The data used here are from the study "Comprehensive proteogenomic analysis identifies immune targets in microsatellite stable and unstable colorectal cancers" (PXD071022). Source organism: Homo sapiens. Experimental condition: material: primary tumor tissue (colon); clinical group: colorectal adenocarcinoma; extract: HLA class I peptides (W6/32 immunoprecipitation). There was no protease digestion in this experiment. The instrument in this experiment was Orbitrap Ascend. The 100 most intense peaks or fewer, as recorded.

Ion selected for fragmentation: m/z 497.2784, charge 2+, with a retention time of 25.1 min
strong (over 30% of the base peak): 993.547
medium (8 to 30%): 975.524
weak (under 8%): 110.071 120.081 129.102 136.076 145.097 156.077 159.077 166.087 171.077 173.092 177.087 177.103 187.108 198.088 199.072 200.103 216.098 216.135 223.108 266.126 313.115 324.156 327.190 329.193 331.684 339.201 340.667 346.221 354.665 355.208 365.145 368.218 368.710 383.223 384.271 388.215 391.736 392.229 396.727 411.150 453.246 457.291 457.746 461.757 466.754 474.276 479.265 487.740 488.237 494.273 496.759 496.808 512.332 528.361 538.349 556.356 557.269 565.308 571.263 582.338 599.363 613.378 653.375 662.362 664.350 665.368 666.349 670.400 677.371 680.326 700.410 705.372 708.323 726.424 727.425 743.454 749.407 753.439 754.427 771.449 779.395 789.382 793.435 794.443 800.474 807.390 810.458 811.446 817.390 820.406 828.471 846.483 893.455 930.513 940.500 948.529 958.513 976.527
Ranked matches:
* ATRKVNTGF, 99%
Modified residues: none
Monoisotopic mass: 992.5403 Da
Error: +1.9 ppm
Bond coverage: 8 of 8
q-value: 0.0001
Protein match: Arpin (ARPIN, Q7Z6K5)
Species: Homo sapiens
Labelled peaks: 993.55 = precursor, 828.47 = b8, 670.40 = b6, 753.44 = b7-H2O, 810.46 = b8-H2O, 771.45 = b7, 743.45 = a7, 120.08 = imm(F), 811.45 = b8-NH3, 166.09 = y1, 556.36 = b5, 384.27 = int. RKV, 223.11 = y2, 538.35 = b5-H2O, 324.16 = y3, 800.47 = a8, 457.29 = b4, 528.36 = a5, 653.38 = b6-NH3, 329.19 = b3, 327.19 = b6-NH3²⁺, 461.76 = y8²⁺, 754.43 = b7-NH3, 665.37 = y6, 173.09 = b2, 453.25 = y8-NH3²⁺, 145.10 = a2